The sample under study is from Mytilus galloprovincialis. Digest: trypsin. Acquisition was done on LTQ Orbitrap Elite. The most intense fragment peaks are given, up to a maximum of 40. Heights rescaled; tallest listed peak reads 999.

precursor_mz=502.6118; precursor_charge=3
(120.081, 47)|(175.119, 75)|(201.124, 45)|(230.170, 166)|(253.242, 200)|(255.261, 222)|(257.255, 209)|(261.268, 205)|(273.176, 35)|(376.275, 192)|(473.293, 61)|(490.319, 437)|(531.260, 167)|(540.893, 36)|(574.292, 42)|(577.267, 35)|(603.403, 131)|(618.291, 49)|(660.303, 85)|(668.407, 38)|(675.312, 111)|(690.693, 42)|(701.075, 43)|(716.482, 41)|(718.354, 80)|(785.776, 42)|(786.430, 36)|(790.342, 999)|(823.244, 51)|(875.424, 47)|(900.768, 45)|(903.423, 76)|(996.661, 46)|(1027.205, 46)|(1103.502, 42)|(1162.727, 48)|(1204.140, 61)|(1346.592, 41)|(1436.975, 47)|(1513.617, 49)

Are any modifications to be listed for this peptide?
Yes (a TMT 6/10/11-plex tag on the N-terminus and a TMT 6/10/11-plex tag on K10).

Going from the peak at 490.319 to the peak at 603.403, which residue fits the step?
The residue mass of leucine or isoleucine (L/I) is 113.084, which matches the gap of 113.084.

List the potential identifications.
[TMT6plex]-DADSGDILNK[TMT6plex] - 99%

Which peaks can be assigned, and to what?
[(376.275, "y1"), (490.319, "y2"), (603.403, "y3"), (716.482, "y4"), (531.260, "b3"), (618.291, "b4"), (675.312, "b5"), (790.342, "b6"), (903.423, "b7"), (473.293, "y2-NH3"), (875.424, "a7"), (230.170, "intact tag")]

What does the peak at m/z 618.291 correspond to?
The peak at m/z 618.291 belongs to b4, i.e. the first 4 residues (DADS), charge 1+.

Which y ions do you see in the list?
y1, y2, y3 and y4.